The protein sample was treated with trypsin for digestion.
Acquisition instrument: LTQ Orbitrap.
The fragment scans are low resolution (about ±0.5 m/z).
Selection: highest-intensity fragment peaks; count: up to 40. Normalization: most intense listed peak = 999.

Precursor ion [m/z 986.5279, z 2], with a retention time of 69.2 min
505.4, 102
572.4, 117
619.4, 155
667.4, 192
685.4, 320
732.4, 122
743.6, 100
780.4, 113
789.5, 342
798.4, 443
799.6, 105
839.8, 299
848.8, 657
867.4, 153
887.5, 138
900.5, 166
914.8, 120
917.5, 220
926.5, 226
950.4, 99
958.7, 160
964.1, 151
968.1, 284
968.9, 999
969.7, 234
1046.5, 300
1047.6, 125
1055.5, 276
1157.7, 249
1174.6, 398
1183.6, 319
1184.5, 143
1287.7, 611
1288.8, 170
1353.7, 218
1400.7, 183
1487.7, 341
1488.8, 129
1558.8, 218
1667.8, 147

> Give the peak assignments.
y5+ at 505.4; b5+ at 572.4; y6+ at 619.4; b6-H2O+ at 667.4; b6+ at 685.4; y7+ at 732.4; b7-H2O+ at 780.4; y8+ at 789.5; b7+ at 798.4; b7+ 13C at 799.6; y16++ at 848.8; y9-NH3+ at 900.5; y9+ at 917.5; b8+ at 926.5; y10+ at 1046.5; y10+ 13C at 1047.6; b9+ at 1055.5; y11-NH3+ at 1157.7; y11+ at 1174.6; b10+ at 1183.6; b10+ 13C at 1184.5; y12+ at 1287.7; y12+ 13C at 1288.8; b12+ at 1353.7; y13+ at 1400.7; y14+ at 1487.7; y14+ 13C at 1488.8; y15+ at 1558.8; b15+ at 1667.8

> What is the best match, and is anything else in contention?
IYHASLLQEQGLNSLGTK [confident]

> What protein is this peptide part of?
COPII coat assembly protein SEC16 (SEC16, P48415), residues 1339 to 1356.

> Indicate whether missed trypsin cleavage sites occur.
Missed cleavages: none.